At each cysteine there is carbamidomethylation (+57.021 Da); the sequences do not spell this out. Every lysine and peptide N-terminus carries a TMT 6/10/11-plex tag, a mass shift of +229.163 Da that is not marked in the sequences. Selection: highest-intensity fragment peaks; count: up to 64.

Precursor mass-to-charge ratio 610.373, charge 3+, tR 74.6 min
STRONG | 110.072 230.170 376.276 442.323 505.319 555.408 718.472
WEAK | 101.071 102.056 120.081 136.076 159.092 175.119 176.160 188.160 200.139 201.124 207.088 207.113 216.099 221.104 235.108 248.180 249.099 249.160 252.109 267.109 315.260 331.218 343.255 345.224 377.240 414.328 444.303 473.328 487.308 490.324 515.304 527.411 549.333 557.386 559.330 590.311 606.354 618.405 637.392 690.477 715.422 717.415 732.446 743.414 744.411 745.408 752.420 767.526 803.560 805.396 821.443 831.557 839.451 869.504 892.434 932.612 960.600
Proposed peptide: LVLYLEHNLEK
Chance of being right: 99%
Elemental formula: C80[13C]8H143N17[15N]2O22; Monoisotopic mass: 1828.0864 Da; Cleavages seen: 10 of 10; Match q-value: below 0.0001; Source protein: Prosaposin (Psap, Q61207); Position in protein: 448-458; Taxon: Mus musculus; Measured neutral mass: 1828.097 Da; Order taken from the database: none
Interpreted peaks:
| m/z | ion |
|---|---|
| 110.072 | imm. H |
| 555.408 | b3 |
| 230.170 | cleaved tag |
| 718.472 | b4 |
| 442.323 | b2 |
| 376.276 | y1 |
| 505.319 | y2 |
| 343.255 | b1 |
| 732.446 | y4 |
| 618.405 | y3 |
| 831.557 | b5 |
| 136.076 | imm. Y |
| 960.600 | b6 |
| 690.477 | a4 |
| 315.260 | a1 |
| 252.109 | int(HN) |
| 102.056 | imm. E |
| 715.422 | y4-NH3 |
| 267.109 | int(EH) |
| 249.099 | int(EH-H2O) |
| 527.411 | a3 |
| 487.308 | y2-H2O |
| 414.328 | a2 |
| 549.333 | b7²⁺ |
| 869.504 | y5 |
| 803.560 | a5 |
| 606.354 | b8²⁺ |
Another precursor seems to contribute: FLFDSVSSQNMGLR, charge 3, m/z 610.65; its peaks: y1 175.119, y3 345.224, b2 490.324, y5 590.311, b3 637.392, b4 752.420, y7 805.396, b5 839.451, y8 892.434

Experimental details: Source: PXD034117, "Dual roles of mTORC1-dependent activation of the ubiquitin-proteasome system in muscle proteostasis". Species of origin: Mus musculus. Recorded for this sample: material: skeletal muscle. The proteins underwent trypsin digestion. Instrument = Q Exactive HF.